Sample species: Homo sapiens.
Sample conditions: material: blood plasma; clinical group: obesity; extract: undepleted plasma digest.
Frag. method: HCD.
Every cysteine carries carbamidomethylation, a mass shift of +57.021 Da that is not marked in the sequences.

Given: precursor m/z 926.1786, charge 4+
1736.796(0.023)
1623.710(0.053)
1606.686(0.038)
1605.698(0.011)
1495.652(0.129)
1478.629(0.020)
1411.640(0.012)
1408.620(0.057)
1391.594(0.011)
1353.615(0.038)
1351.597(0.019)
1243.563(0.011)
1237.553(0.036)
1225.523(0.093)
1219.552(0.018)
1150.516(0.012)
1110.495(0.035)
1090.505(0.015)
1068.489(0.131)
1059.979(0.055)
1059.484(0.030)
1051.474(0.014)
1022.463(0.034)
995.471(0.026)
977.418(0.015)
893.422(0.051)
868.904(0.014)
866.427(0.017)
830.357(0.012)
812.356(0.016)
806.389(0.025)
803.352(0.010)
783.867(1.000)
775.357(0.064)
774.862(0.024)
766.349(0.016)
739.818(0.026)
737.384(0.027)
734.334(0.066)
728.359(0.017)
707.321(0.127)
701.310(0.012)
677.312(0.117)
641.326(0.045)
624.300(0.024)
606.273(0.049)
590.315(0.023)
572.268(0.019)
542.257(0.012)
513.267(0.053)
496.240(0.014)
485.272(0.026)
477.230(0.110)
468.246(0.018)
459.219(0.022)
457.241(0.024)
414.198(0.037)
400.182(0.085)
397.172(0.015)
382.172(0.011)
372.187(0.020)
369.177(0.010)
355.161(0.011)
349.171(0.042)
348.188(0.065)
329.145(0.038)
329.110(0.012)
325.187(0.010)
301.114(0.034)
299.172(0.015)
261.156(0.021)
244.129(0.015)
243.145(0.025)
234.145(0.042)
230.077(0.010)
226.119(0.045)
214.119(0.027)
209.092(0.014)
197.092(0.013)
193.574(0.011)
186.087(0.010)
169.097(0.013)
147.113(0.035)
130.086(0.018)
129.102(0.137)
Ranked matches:
1) [+43.0058]-SWYLDDNIKTYSDHPEKVNKDDEEFIESNK (good, 90%)
Elemental formula: C162H237N41O59 | Calculated monoisotopic mass: 3700.6805 Da | Backbone bonds with an ion: 13 of 29 | Protein: Ceruloplasmin (CP, P00450) | Residues: 928-957 | Taxon: Homo sapiens | Measured neutral mass: 3700.685 Da | Residues the ladder does not order: S1-K17
Fragment matches: 129.10 y_1-H2O; 130.09 y_1-NH3; 147.11 y_1; 214.12 internal-VN; 230.08 internal-DN; 243.15 y_2-H2O; 244.13 y_2-NH3; 261.16 y_2; 348.19 y_3; 457.24 internal-VNKD; 459.22 y_4-H2O; 477.23 y_4; 590.32 y_5; 677.31 y_11(2+); 734.33 y_12(2+); 737.38 y_6; 774.86 y_13-H2O(2+); 775.36 y_13-NH3(2+); 783.87 y_13(2+); 866.43 y_7; 995.47 y_8; 1059.48 b_17-H2O(2+); 1059.98 b_17-NH3(2+); 1068.49 b_17(2+); 1110.50 y_9; 1225.52 y_10; 1353.62 y_11